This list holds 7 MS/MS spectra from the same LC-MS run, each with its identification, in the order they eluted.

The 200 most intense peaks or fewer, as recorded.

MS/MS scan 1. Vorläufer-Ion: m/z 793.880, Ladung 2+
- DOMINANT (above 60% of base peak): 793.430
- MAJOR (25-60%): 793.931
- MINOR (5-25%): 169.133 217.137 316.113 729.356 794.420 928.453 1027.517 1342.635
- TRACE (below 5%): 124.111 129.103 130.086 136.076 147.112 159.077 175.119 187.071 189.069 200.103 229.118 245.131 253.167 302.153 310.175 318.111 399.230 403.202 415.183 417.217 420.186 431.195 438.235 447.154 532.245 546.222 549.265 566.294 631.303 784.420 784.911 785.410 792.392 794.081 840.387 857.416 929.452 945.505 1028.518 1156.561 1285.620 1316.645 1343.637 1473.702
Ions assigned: 147.11 (y(1)) | 310.18 (y(2)) | 438.24 (y(4)) | 566.29 (y(5)) | 729.36 (y(6)) | 857.42 (y(7)) | 928.45 (y(8)) | 1027.52 (y(9)) | 1156.56 (y(10)) | 1342.64 (y(12)) | 245.13 (b(2)) | 302.15 (b(3)) | 431.20 (b(4)) | 129.10 (y(1)-H2O) | 130.09 (y(1)-NH3) | 549.27 (y(5)-NH3) | 840.39 (b(8)-H2O) | 217.14 (a(2)) | 403.20 (a(4)) | 159.08 (internal GE-CO) | 187.07 (internal GE) | 189.07 (internal MG) | 200.10 (internal AQ) | 229.12 (internal EV) | 316.11 (internal GEE) | 318.11 (internal MGE) | 415.18 (internal GEEV) | 420.19 (internal QYQ) | 447.15 (internal MGEE) | 136.08 (Imm-Y) | 929.45 (y(8) M+1) | 1028.52 (y(9) M+1) | 1343.64 (y(12) M+1)
Candidate: LMGEEVAQYQGAYK - high, 99%
Chemical formula: C70H107N17O23S
Calculated monoisotopic mass: 1585.7446 Da
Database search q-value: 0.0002
Protein: Pyruvate dehydrogenase E1 component subunit beta (CCNA_01800, A0A0H3C950)
Residues: 150-163
Neutral mass: 1585.745 Da

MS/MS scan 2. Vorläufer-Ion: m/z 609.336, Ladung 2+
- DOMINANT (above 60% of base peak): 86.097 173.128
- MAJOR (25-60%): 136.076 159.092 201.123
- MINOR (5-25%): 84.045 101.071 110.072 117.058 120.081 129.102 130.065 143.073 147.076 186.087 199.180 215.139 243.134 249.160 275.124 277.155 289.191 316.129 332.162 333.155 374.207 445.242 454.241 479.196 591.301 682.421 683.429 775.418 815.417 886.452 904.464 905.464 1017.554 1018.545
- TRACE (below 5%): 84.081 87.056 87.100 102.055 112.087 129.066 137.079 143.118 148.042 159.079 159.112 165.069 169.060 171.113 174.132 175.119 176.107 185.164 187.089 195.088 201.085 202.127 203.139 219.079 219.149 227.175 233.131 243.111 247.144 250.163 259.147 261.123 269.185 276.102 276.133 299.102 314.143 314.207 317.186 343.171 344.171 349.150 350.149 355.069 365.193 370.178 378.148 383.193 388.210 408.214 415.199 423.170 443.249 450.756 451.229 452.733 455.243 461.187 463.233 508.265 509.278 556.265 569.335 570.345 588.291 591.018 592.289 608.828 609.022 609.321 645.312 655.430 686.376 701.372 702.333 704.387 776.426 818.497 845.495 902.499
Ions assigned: 203.14 (y(2)) | 317.19 (y(4)) | 454.24 (y(5)) | 591.30 (y(6)) | 704.39 (y(7)) | 775.42 (y(8)) | 388.21 (y(8)^2) | 904.46 (y(9)) | 452.73 (y(9)^2) | 1017.55 (y(10)) | 509.28 (y(10)^2) | 201.12 (b(2)) | 314.21 (b(3)) | 443.25 (b(4)) | 508.27 (b(10)^2) | 886.45 (y(9)-H2O) | 173.13 (a(2)) | 143.12 (internal GL-CO) | 171.11 (internal GL) | 195.09 (internal HG) | 199.18 (internal LI-CO) | 201.09 (internal EA) | 215.14 (internal IE-CO) | 227.18 (internal LI) | 243.13 (internal IE) | 275.12 (internal HH) | 365.19 (internal HGGL) | 451.23 (internal EALH) | 84.05 (Imm-E-H2O) | 86.10 (Imm-L/I) | 102.06 (Imm-E) | 110.07 (Imm-H) | 87.10 (Imm-L/I M+1) | 174.13 (a(2) M+1) | 202.13 (b(2) M+1) | 455.24 (y(5) M+1) | 776.43 (y(8) M+1) | 905.46 (y(9) M+1)
Candidate: SLIEALHHGGLA - high, 99%
Chemical formula: C54H88N16O16
Calculated monoisotopic mass: 1216.6564 Da
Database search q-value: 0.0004
Protein: CTP synthase (pyrG, B8GW64)
Residues: 313-324
Neutral mass: 1216.657 Da

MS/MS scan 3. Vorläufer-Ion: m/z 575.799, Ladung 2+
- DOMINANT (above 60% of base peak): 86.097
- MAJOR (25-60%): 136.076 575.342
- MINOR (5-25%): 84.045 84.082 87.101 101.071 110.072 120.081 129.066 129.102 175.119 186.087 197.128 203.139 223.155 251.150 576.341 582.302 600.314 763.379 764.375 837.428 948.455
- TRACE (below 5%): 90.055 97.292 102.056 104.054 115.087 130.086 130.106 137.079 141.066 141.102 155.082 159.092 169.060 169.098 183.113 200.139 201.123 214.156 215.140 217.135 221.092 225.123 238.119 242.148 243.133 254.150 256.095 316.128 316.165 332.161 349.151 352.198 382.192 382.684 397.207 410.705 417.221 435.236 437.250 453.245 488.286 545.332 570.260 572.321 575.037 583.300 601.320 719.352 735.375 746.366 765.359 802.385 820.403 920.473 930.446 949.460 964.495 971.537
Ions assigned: 90.06 (y(1)) | 203.14 (y(2)) | 251.15 (b(2)) | 352.20 (b(3)) | 453.25 (b(4)) | 600.31 (b(5)) | 763.38 (b(6)) | 382.19 (b(6)^2) | 820.40 (b(7)) | 410.71 (b(7)^2) | 948.46 (b(8)) | 435.24 (b(4)-H2O) | 582.30 (b(5)-H2O) | 802.39 (b(7)-H2O) | 930.45 (b(8)-H2O) | 223.16 (a(2)) | 572.32 (a(5)) | 186.09 (internal GQ) | 197.13 (internal IT-H2O) | 214.16 (internal QL-CO) | 215.14 (internal IT) | 221.09 (internal YG) | 242.15 (internal QL) | 349.15 (internal YGQ) | 84.05 (Imm-Q-NH3) | 86.10 (Imm-L/I) | 101.07 (Imm-Q) | 110.07 (Imm-H) | 120.08 (Imm-F) | 136.08 (Imm-Y) | 87.10 (Imm-L/I M+1) | 137.08 (Imm-Y M+1) | 583.30 (b(5)-H2O M+1) | 601.32 (b(5) M+1) | 949.46 (b(8) M+1)
Candidate: HITTFYGQLA - high, 99%
Chemical formula: C54H79N13O15
Calculated monoisotopic mass: 1149.5819 Da
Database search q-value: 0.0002
Protein: Soluble lytic murein transglycosylase SdpA (sdpA, A0A0H3C7P1)
Residues: 406-415
Neutral mass: 1149.583 Da

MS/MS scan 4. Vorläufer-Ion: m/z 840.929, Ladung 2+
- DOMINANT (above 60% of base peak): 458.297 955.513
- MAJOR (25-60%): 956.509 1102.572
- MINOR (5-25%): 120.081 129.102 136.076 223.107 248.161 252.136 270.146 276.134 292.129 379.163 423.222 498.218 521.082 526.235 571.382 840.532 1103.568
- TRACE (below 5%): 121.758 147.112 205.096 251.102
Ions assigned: 147.11 (y(1)) | 248.16 (y(2)) | 458.30 (y(4)) | 571.38 (y(5)) | 955.51 (y(9)) | 1102.57 (y(10)) | 129.10 (y(1)-H2O) | 270.15 (b(3)-H2O) | 223.11 (internal SY-CO) | 251.10 (internal SY) | 276.13 (internal QF) | 292.13 (internal YQ) | 379.16 (internal SYQ) | 498.22 (internal PGDDI) | 120.08 (Imm-F) | 136.08 (Imm-Y) | 956.51 (y(9) M+1) | 1103.57 (y(10) M+1)
Candidate: LSSYQFPGDDIPITK - fairly high, 90%
Chemical formula: C77H117N17O25
Calculated monoisotopic mass: 1679.8407 Da
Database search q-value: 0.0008
Protein: Elongation factor Tu (tufA, Q99QM0)
Residues: 158-172
Neutral mass: 1679.843 Da

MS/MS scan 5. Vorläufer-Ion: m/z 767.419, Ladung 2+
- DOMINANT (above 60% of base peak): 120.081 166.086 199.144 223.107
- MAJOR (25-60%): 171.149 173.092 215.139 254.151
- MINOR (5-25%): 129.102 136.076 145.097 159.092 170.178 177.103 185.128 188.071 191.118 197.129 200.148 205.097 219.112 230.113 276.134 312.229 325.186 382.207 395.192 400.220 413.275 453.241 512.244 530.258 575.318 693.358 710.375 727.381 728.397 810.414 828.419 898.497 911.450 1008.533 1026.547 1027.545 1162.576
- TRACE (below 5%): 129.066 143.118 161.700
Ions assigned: 166.09 (y(1)) | 223.11 (y(2)) | 395.19 (y(4)) | 693.36 (y(8)) | 199.14 (b(2)) | 312.23 (b(3)) | 413.28 (b(4)) | 728.40 (b(9)) | 898.50 (b(11)) | 1026.55 (b(13)) | 205.10 (y(2)-H2O) | 276.13 (y(3)-H2O) | 710.38 (b(9)-H2O) | 171.15 (a(2)) | 129.07 (internal GA) | 145.10 (internal TA-CO) | 173.09 (internal TA) | 197.13 (internal IT-H2O) | 215.14 (internal IT) | 230.11 (internal TAG) | 120.08 (Imm-F) | 200.15 (b(2) M+1) | 1027.55 (b(13) M+1)
Candidate: VVITGGGSGIGAGLTAGF - high, 99%
Chemical formula: C68H112N18O22
Calculated monoisotopic mass: 1532.8199 Da
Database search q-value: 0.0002
Protein: D-xylose 1-dehydrogenase (xylB, B8H1Z0)
Residues: 14-31
Neutral mass: 1532.823 Da

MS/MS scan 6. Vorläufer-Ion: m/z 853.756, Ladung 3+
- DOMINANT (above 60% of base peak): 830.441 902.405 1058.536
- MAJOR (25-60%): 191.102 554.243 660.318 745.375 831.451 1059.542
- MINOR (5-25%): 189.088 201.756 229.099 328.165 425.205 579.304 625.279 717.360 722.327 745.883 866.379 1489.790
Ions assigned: 191.10 (y(2)) | 902.41 (y(9)) | 717.36 (b(7)) | 830.44 (b(8)) | 1058.54 (b(10)) | 579.30 (b(11)^2) | 745.38 (b(14)^2) | 189.09 (internal ST) | 229.10 (internal PM) | 425.21 (internal PPTE) | 554.24 (internal PPTEE) | 625.28 (internal PPTEEA) | 660.32 (internal PMVANF) | 745.88 (b(14)^2 M+1) | 831.45 (b(8) M+1) | 1059.54 (b(10) M+1)
Candidate: KGMDTLALPMVANFPAPPTEEASTA - fairly high, 90%
Chemical formula: C112H179N27O37S2
Calculated monoisotopic mass: 2558.2397 Da
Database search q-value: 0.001
Protein: Soluble lytic murein transglycosylase SdpA (sdpA, A0A0H3C7P1)
Residues: 278-302
Neutral mass: 2558.246 Da

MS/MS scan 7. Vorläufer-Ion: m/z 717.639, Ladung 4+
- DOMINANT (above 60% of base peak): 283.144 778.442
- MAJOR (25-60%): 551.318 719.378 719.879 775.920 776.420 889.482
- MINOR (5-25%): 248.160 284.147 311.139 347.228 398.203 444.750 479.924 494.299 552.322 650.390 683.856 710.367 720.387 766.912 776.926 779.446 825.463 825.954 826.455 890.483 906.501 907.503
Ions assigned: 248.16 (y(2)) | 347.23 (y(3)) | 494.30 (y(4)) | 551.32 (y(5)) | 650.39 (y(6)) | 778.44 (y(8)) | 906.50 (y(9)) | 311.14 (b(2)) | 889.48 (y(9)-NH3) | 444.75 (y(9)-H2O^2) | 283.14 (a(2)) | 398.20 (internal PGSGV) | 284.15 (a(2) M+1) | 552.32 (y(5) M+1) | 779.45 (y(8) M+1) | 890.48 (y(9)-NH3 M+1) | 907.50 (y(9) M+1)
Candidate: FYPGSGVGIGKDHTLFALVQGAVGFVTK via the M+2 peak - fairly high, 90%
Chemical formula: C135H205N33O36
Calculated monoisotopic mass: 2864.5225 Da
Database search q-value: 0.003
Protein: Large ribosomal subunit protein bL27 (rpmA, B8GYX1)
Residues: 45-72
Neutral mass: 2866.527 Da (M+2 peak)

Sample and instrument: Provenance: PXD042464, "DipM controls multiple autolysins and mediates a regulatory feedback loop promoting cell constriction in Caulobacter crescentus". Sampled organism(s): Caulobacter vibrioides. Sample conditions: strain: NA1000 derivative; material: cells; extract: anti-FLAG co-immunoprecipitation after formaldehyde crosslinking. Cleavage enzyme: trypsin. Setup: Q Exactive Plus, HCD.